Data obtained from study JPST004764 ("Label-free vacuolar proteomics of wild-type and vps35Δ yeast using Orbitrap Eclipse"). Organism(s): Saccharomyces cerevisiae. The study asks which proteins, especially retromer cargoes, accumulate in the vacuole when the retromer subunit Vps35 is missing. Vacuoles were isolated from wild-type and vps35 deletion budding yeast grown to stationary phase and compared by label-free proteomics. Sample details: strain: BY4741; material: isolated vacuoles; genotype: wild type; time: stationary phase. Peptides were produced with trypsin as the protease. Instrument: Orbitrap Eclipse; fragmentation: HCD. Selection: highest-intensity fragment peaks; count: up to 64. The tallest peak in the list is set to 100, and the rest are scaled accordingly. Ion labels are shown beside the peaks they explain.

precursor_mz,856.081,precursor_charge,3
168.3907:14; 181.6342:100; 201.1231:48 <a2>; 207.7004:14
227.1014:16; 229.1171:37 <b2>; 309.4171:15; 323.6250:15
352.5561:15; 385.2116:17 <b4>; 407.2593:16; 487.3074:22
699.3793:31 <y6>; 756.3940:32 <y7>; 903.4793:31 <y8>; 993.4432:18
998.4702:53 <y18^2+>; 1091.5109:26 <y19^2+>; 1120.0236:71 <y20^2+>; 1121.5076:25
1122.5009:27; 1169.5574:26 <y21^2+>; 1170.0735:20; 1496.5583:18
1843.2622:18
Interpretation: DIVGWSENDRGVSFTFGPDVVNR (strong)
Bond coverage: 7 of 22
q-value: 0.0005
From protein: Serine/threonine-protein phosphatase PP1-2 (GLC7, P32598)
Taxon: Saccharomyces cerevisiae
Neutral mass: 2565.221 Da
Order not fixed by the main ion series: D1-I2, S6-T15, P18-R23